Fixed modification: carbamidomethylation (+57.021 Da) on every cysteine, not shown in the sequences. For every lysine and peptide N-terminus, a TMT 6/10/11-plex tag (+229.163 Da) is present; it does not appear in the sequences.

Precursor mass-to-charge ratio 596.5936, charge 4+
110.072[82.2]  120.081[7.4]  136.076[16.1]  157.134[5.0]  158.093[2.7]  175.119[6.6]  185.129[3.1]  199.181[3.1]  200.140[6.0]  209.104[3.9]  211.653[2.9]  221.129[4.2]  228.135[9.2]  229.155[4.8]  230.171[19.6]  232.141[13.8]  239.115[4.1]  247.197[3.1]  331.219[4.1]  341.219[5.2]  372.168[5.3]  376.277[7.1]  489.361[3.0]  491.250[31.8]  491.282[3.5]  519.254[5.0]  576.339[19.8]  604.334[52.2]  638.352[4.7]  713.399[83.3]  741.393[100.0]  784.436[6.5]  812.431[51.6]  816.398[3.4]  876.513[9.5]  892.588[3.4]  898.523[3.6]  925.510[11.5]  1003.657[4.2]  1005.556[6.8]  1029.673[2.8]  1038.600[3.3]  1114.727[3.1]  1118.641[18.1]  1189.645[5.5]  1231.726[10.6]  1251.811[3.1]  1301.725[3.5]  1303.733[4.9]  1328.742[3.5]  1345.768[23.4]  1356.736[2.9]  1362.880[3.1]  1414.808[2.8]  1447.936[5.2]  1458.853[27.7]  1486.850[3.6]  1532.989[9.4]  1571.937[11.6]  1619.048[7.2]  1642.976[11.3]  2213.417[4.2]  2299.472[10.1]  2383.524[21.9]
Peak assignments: {"175.119": "y1 +R", "232.141": "y2 +G", "519.254": "y5 +GTE", "876.513": "y6 +K", "1005.556": "y7 +E", "1118.641": "y8 +L", "1231.726": "y9 +I", "1345.768": "y10 +N", "1458.853": "y11 +L", "1571.937": "y12 +I", "1642.976": "y13 +A", "331.219": "b1 +T", "491.250": "b2 +C", "604.334": "b3 +L", "741.393": "b4 +H", "812.431": "b5 +A", "925.510": "b6 +I", "1038.600": "b7 +L", "158.093": "y1-NH3", "1328.742": "y10-NH3", "576.339": "a3", "713.399": "a4", "784.436": "a5", "157.134": "internal-AI-CO", "185.129": "internal-AI", "200.140": "internal-LN-CO", "209.104": "internal-HA", "228.135": "internal-LN", "341.219": "internal-ILN", "110.072": "imm. H", "230.171": "intact tag"}
Proposed peptide: TCLHAILNILEKGTEGR
Assignment confidence: 99%
Alternatives: nothing close
PTMs: only the fixed ones
Chemical formula: C98[13C]8H181N27[15N]2O30S
Calculated monoisotopic mass: 2382.3459 Da
Precursor mass error: -0.3 ppm
Intensity explained: 79%
Source protein: Nuclear pore complex protein Nup205 (NUP205, Q92621)

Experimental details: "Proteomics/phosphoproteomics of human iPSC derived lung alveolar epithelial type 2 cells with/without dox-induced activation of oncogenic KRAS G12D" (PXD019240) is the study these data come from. The sample was sourced from Homo sapiens. Sample conditions: strain: iPSC line with NKX2-1 GFP and SFTPC tdTomato reporters; material: iPSC-derived alveolar epithelial type 2 cells; genotype: doxycycline-inducible KRAS G12D in AAVS1; extract: whole proteome; tmt mix: doxycycline vs vehicle. The protease here was trypsin. Measurements were performed with Q Exactive HF-X as the instrument. Charge deconvolution was applied to those fragments whose charge was readable.